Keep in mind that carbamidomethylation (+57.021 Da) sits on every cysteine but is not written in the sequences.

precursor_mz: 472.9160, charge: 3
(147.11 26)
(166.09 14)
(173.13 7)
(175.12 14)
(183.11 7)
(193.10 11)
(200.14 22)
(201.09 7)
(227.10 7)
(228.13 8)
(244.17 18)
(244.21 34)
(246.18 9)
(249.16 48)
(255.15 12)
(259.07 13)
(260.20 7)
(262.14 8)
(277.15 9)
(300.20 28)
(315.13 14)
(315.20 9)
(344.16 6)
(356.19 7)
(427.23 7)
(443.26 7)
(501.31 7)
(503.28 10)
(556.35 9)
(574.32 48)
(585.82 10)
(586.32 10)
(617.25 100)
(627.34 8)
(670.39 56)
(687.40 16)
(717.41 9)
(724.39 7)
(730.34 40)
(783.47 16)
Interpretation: TRDEDIIAENIK
Confidence: secure
Elemental formula: C59H101N17O23 | Calculated monoisotopic mass: 1415.7256 Da | Mass error: +0.4 ppm | Bonds covered: 6 of 11 | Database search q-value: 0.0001 | Protein match: Protein SEY1 homolog 1 (EHI_012280, C4LTM1) | Neutral mass: 1415.726 Da | Order taken from the database: T1-D5, E9-N10
Fragment matches: 147.11 = y1, 260.20 = y2, 503.28 = y4, 574.32 = y5, 687.40 = y6, 617.25 = b5, 730.34 = b6, 200.14 = internal NI-28, 201.09 = internal AE, 228.13 = internal NI, 315.13 = internal AEN
Apparently also in the isolation window: YLNIQAPK [z=2] - 244.17 = y2, 277.15 = b2, 315.20 = y3, 443.26 = y4, 556.35 = y5, 670.39 = y6, 783.47 = y7

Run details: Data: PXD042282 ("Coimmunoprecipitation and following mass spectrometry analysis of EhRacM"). Sample organism: Entamoeba histolytica HM-1:IMSS. The sample: strain: HM-1:IMSS; material: trophozoites; genotype: HA-EhRacM overexpression; treatment: DSP crosslinking; medium: BIS medium; extract: anti-HA co-immunoprecipitation eluate. Protease used: trypsin. Acquisition instrument: Orbitrap Fusion Lumos.